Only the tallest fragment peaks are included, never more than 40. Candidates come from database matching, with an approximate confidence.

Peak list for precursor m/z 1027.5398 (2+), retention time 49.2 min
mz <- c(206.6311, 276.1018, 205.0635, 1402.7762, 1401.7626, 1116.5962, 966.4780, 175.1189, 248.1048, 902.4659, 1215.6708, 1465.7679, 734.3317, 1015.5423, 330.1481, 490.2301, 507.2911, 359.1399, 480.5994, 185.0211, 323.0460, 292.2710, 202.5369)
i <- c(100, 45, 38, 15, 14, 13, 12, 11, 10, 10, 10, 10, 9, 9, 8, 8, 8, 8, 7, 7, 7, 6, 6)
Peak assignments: 175.1189 = y1 | 966.4780 = y8 | 1465.7679 = y13 | 205.0635 = b2 | 276.1018 = b3 | 490.2301 = b5 | 902.4659 = y8-CH4SO | 1116.5962 = y10-CH4SO | 1215.6708 = y11-CH4SO | 1401.7626 = y13-CH4SO | 248.1048 = a3 | 1402.7762 = y13-CH4SO isotope
Peptide call: M(ox)GALTVSVVTLPFTM(ox)EGIR
Estimated probability: 90%
Modified residues: oxidation on M1 and oxidation on M15
Elemental formula: C90H152N22O28S2
Theoretical neutral mass: 2053.0588 Da
Precursor error: +3.0 ppm
Explained intensity: 53%
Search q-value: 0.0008
Order taken from the database: M1-G2, L4-T5, S7-L11, P12-I18

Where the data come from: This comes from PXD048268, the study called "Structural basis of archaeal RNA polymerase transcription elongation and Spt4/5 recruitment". Sample origin: Pyrococcus furiosus. Sample conditions: material: His-tag affinity eluate from cell lysate; genotype: His-tagged rpoD (RNA polymerase subunit D); treatment: pulldown bait: His-tagged RNA polymerase; time: 12 hours growth; medium: half-strength SME with yeast extract, peptone, pyruvate; setting: 95 °C, anaerobic. Protease used: trypsin. Data acquired on Q Exactive HF.